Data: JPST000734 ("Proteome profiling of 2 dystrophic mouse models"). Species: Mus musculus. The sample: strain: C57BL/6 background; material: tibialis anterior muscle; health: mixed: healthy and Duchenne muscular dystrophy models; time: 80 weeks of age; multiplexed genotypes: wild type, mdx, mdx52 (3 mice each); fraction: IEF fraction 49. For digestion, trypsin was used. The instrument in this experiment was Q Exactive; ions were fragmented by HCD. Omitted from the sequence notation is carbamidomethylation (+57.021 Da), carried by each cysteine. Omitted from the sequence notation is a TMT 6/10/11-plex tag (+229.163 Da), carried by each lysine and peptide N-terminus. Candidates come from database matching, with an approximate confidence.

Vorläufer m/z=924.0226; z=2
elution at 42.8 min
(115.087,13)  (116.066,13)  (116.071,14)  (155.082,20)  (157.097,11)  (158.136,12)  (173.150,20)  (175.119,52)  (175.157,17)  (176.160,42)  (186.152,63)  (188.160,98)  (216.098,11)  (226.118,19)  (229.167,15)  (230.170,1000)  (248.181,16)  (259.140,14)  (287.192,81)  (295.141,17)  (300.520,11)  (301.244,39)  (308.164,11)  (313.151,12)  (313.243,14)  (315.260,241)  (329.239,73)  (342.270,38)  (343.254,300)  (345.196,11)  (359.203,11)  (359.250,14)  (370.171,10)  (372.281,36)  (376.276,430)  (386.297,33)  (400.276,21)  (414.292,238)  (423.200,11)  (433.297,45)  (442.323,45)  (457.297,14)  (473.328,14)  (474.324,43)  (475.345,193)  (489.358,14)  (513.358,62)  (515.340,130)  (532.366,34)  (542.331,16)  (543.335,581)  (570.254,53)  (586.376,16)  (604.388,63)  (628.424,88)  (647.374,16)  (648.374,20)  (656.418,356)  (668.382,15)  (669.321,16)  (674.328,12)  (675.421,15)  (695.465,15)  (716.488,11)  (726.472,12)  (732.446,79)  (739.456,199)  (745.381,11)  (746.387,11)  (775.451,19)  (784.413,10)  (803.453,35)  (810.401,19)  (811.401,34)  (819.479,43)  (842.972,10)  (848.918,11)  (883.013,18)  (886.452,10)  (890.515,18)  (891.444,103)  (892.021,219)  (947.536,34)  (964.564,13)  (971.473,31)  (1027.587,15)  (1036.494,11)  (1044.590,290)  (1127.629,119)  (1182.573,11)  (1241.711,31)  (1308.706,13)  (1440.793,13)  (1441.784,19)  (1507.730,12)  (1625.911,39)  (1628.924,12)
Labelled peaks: y1 376.276; y2 475.345; y3 604.388; y4 675.421; y5 732.446; y6 819.479; y7 890.515; y8 947.536; y9 1044.590; b1 343.254; b2 414.292; b3 543.335; b4 656.418; b5 803.453; y1-17 359.250; y3-18 586.376; y10-64 1127.629; y13-64 1440.793; b5-64 739.456; b8-64 964.564; b12-64 1308.706; a1 315.260; a2 386.297; a3 515.340; a4 628.424; precursor-64(2+) 892.021; int. PG 155.082; int. GAS 216.098; int. PGA 226.118; int. PGAS 313.151; int. PGASG 370.171; cleaved tag 230.170
Candidate: IAELM[+15.9949]PGASGAEVK, probability 0.99
Theoretical neutral mass: 1846.0276 Da
Cleavages seen: 13 of 13
From protein: 26S proteasome regulatory subunit 8 (Psmc5, P62196)
Taxon: Mus musculus
Neutral mass: 1846.031 Da
Stretches of unproven order: none